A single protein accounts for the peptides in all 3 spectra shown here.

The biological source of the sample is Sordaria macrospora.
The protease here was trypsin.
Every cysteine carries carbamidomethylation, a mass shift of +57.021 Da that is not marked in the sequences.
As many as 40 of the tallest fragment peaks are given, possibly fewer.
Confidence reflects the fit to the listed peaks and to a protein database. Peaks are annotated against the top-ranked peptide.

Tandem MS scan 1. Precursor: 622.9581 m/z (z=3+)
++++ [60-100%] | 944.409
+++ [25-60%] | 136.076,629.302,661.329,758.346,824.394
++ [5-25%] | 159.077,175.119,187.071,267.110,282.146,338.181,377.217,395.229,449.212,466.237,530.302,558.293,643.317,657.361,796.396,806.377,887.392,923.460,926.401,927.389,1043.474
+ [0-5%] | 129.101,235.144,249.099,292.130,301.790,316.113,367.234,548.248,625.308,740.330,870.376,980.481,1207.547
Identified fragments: 136.076: imm. Y, 159.077: int. GE-CO, 175.119: y1+, 187.071: int. GE, 249.099: b2-H2O+, 267.110: b2+, 282.146: int. PPS, 292.130: int. YQ, 316.113: int. GEE, 338.181: y2+, 395.229: int. PPSI, 449.212: y3-NH3+, 466.237: y3+, 548.248: b5+, 558.293: int. PPSIY, 629.302: y4+, 643.317: b6-H2O+, 657.361: int. PPSIYV, 661.329: b6+, 740.330: y5-H2O+, 758.346: y5+, 796.396: a7+, 806.377: b7-H2O+, 824.394: b7+, 887.392: y6+, 923.460: b8+, 926.401: y7-H2O+, 927.389: y7-NH3+, 944.409: y7+, 980.481: b9+, 1043.474: y8+
Assignment: EHPPSIYVGEEYQYR
Confidence in the match: 0.99

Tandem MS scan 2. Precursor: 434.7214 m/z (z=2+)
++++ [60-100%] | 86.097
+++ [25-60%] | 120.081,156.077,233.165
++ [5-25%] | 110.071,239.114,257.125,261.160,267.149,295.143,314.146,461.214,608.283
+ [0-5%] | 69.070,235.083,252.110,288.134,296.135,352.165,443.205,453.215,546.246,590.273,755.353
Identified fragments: 86.097: imm. L/I, 110.071: imm. H, 120.081: imm. F, 156.077: y1+, 233.165: a2+, 239.114: y2-H2O+, 257.125: y2+, 261.160: b2+, 267.149: int. FF-CO, 295.143: int. FF, 296.135: y3-H2O+, 314.146: y3+, 352.165: int. FFG, 443.205: y4-H2O+, 453.215: int. FFGT, 461.214: y4+, 590.273: y5-H2O+, 608.283: y5+, 755.353: y6+
Assignment: IFFFGTH
Confidence in the match: 0.99

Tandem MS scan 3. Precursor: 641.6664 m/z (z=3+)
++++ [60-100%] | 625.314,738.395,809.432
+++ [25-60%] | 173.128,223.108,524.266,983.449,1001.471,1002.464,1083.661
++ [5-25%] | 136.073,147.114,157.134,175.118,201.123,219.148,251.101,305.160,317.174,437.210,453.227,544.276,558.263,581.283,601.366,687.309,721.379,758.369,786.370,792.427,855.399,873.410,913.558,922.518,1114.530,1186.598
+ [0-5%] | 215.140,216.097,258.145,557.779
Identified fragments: 136.073: imm. Y, 175.118: y1+, 215.140: int. LT, 216.097: int. SQ, 223.108: a2+, 251.101: b2+, 305.160: y2-NH3+, 437.210: b8++, 453.227: y3+, 524.266: y4+, 557.779: b10++, 558.263: b5+, 625.314: y5+, 687.309: b6+, 721.379: y6-NH3+, 738.395: y6+, 786.370: b7+, 809.432: y7+, 855.399: b8-H2O+, 873.410: b8+, 922.518: y8+, 983.449: b9-H2O+, 1001.471: b9+
Assignment: SYLGHEVSQIALTAMFR
Confidence in the match: 0.99

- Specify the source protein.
  Linoleate diol synthase (SMACR_09193, A0A8S9A3N1).

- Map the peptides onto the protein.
  EHPPSIYVGEEYQYR (164-178), IFFFGTH (1053-1059), SYLGHEVSQIALTAMFR (1060-1076).

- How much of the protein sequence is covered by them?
  The sequence coverage is 39 of 1131 residues, equal to 3%.